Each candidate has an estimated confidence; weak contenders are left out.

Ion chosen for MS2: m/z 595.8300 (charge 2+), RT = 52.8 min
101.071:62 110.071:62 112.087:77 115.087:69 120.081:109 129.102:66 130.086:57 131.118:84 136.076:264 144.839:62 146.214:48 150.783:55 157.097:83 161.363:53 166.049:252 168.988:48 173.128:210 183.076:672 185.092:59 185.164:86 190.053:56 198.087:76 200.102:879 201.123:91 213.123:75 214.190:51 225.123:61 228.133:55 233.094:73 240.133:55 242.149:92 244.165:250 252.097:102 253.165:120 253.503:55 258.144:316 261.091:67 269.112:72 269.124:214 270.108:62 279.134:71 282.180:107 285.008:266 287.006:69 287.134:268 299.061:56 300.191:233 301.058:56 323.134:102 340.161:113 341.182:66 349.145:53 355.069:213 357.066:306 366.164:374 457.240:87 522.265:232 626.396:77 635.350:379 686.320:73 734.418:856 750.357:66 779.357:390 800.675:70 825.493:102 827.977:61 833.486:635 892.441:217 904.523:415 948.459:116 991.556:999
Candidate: AQSAVVLRPSY [confident]
PTMs: none
Elemental formula: C53H87N15O16
Calculated monoisotopic mass: 1189.6455 Da
Precursor error: -0.1 ppm
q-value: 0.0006
Termini: one end was not made by the enzyme
Fragment matches: 101.071 is immonium Q; 112.087 is immonium R-17; 136.076 is immonium Y; 157.097 is internal PS-28; 183.076 is b2-17; 185.092 is internal PS; 200.102 is b2; 240.133 is internal SAV-18; 258.144 is internal SAV; 269.112 is y2; 269.124 is b3-18; 270.108 is b3-17; 287.134 is b3; 340.161 is b4-18; 366.164 is y3; 457.240 is b5; 522.265 is y4; 635.350 is y5; 734.418 is y6; 825.493 is b8; 833.486 is y7; 904.523 is y8; 991.556 is y9

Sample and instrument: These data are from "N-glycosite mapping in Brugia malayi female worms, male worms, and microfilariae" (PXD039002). Derived from Brugia malayi. Proteolysis was carried out with trypsin. Run on Q Exactive, fragmented with HCD.